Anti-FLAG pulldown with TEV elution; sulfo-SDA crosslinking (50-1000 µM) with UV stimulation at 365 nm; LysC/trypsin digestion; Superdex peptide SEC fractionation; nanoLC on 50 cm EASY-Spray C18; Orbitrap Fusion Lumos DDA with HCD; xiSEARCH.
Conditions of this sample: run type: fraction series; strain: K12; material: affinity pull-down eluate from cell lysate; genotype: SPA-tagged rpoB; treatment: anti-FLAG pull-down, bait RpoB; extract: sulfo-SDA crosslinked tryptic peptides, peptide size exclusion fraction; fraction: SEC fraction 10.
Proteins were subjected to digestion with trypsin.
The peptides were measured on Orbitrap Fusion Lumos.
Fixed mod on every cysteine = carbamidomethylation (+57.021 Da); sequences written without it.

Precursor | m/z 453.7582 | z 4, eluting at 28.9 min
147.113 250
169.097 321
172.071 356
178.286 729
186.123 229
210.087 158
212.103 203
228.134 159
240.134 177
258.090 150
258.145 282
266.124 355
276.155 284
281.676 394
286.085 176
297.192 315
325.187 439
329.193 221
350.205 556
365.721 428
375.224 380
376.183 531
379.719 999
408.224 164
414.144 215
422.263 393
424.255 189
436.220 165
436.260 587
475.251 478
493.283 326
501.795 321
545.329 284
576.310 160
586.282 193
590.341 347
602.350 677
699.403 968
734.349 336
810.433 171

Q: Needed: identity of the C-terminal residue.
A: Lysine [K].

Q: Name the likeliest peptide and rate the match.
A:
1) HQKPVPALNQPGGIVEK, probability 99%

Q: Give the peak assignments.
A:
m/z 379.719: b7++
m/z 699.403: y7
m/z 602.350: y6
m/z 436.260: b8++
m/z 350.205: y7++
m/z 325.187: internal-PGGI
m/z 375.224: y3
m/z 266.124: b2
m/z 590.341: b5
m/z 493.283: b9++
m/z 169.097: internal-PA
m/z 276.155: y2
m/z 545.329: y5
m/z 258.145: y2-H2O
m/z 147.113: y1
m/z 329.193: b9+++
m/z 212.103: internal-PGG
m/z 424.255: internal-PGGIV
m/z 810.433: y8-NH3
m/z 228.134: internal-LN

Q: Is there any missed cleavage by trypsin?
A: None were missed.